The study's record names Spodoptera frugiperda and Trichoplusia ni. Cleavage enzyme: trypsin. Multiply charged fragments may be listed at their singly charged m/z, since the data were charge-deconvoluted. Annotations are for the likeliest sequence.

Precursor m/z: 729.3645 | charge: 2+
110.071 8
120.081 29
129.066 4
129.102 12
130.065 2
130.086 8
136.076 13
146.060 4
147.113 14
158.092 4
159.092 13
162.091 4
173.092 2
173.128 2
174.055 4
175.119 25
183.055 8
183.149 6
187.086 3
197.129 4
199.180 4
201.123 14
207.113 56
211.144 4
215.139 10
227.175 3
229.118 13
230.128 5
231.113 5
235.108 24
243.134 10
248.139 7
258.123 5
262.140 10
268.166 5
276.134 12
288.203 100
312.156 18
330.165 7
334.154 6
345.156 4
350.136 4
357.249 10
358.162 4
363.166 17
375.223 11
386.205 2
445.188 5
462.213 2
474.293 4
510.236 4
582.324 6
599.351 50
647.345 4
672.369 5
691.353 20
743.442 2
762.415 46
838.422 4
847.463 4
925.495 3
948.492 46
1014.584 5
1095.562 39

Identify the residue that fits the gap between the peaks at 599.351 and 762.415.
Here the gap is 163.064, a match for tyrosine (Y) with its residue mass of 163.063.

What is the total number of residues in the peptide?
It contains 11 residues.

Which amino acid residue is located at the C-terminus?
It is arginine (R).

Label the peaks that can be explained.
120.081 Imm-F, 136.076 Imm-Y, 158.092 y1-NH3, 159.092 Imm-W, 175.119 y1, 197.129 int(PV), 201.123 int(DL-CO), 207.113 a2, 229.118 int(DL), 235.108 b2, 248.139 int(FQ-CO), 276.134 int(FQ), 288.203 y2, 312.156 int(PVD), 334.154 int(FW), 345.156 b3-H2O, 363.166 b3, 386.205 y3-NH3, 462.213 int(QFW), 510.236 b4, 582.324 y5-NH3, 599.351 y5, 762.415 y6, 948.492 y7, 1095.562 y8

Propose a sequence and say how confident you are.
SFQFWYPVDLR
Estimated confidence: 99%

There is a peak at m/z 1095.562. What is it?
Peak at m/z 1095.562, assigned y8: the last 8 residues (FWYPVDLR), charge 1+.